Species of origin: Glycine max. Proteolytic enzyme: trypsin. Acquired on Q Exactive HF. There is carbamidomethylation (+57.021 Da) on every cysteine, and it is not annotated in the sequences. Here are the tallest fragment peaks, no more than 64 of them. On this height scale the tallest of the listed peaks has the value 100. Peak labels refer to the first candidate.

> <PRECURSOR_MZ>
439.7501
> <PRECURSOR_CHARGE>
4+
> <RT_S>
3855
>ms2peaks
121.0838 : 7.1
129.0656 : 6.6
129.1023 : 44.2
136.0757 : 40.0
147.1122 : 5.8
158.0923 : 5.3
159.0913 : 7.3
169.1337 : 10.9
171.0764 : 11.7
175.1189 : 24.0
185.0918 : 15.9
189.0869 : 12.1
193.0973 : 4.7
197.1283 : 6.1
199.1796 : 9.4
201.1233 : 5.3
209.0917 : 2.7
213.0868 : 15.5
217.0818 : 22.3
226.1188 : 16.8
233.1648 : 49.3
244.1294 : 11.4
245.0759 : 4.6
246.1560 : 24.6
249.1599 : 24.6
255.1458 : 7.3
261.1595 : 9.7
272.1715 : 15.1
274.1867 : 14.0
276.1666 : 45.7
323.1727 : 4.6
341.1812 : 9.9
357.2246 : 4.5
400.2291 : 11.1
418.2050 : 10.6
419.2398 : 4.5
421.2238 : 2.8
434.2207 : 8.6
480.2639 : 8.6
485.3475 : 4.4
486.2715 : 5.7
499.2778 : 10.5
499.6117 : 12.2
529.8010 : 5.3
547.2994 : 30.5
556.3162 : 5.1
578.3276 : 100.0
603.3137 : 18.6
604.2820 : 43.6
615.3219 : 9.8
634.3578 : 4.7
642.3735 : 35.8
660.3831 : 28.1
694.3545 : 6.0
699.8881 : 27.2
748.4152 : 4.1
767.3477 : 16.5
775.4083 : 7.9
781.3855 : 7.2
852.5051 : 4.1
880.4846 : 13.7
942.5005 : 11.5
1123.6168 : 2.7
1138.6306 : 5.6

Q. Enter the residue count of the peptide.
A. Its length is 15 residues.

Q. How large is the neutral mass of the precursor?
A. Evaluating 4 × (m/z − 1.00728) gives 1754.971 Da.

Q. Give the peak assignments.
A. 578.3276 y10++ | 233.1648 a2 | 276.1666 y2 | 642.3735 y11++ | 699.8881 y12++ | 175.1189 y1 | 603.3137 y5 | 185.0918 int. PD-CO | 213.0868 int. PD | 880.4846 b8-H2O | 499.6117 y13+++ isotope | 942.5005 y8-NH3 | 244.1294 int. DK | 169.1337 int. PV-CO | 499.2778 y13+++ | 341.1812 b6-NH3++ | 261.1595 b2 | 480.2639 y8++ | 197.1283 int. PV | 1138.6306 y10-NH3 | 201.1233 int. VT | 158.0923 y1-NH3 | 529.8010 y9++ | 357.2246 int. TVR | 748.4152 y13++

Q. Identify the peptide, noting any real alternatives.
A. IFPDKPVTVRPTETR
Est. probability: 0.99
Also possible: none
Further peaks fit a co-eluting peptide: TDLFQPR (2+, m/z 438.73): 217.0818 b2 | 272.1715 y2 | 400.2291 y3 | 547.2994 y4 | 660.3831 y5 | 775.4083 y6